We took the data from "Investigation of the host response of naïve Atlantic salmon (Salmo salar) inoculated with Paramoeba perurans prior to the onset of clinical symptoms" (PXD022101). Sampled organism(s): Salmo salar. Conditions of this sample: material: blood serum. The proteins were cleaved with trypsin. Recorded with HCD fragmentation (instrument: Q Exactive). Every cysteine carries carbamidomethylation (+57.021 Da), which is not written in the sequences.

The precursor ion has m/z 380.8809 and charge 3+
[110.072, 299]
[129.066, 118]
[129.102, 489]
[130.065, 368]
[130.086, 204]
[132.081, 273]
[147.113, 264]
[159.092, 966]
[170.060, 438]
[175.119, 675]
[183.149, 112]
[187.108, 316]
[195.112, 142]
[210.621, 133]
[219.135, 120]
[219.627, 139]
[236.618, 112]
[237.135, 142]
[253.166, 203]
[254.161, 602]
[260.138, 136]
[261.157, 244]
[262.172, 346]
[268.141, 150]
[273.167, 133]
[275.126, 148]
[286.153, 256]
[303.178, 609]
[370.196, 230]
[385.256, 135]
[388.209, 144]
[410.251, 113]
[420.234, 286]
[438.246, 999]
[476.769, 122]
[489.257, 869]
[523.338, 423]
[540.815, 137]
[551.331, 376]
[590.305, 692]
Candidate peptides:
* PRPSITWQR	99%
PTMs: none
Molecular formula: C51H81N17O13
Error: +0.8 ppm
Explained intensity: 58%
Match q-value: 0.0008
Neutral mass: 1139.621 Da
Stretches of unproven order: P1-R2, P3-S4
Interpreted peaks: imm(W) = 159.09, y1 = 175.12, b4-H2O^2 = 210.62, b4^2 = 219.63, y3-NH3^2 = 236.62, b2-NH3 = 237.14, b2 = 254.16, y2-NH3 = 286.15, y2 = 303.18, a4 = 410.25, b4-H2O = 420.23, b4 = 438.25, y3 = 489.26, a5 = 523.34, b5 = 551.33, y4 = 590.31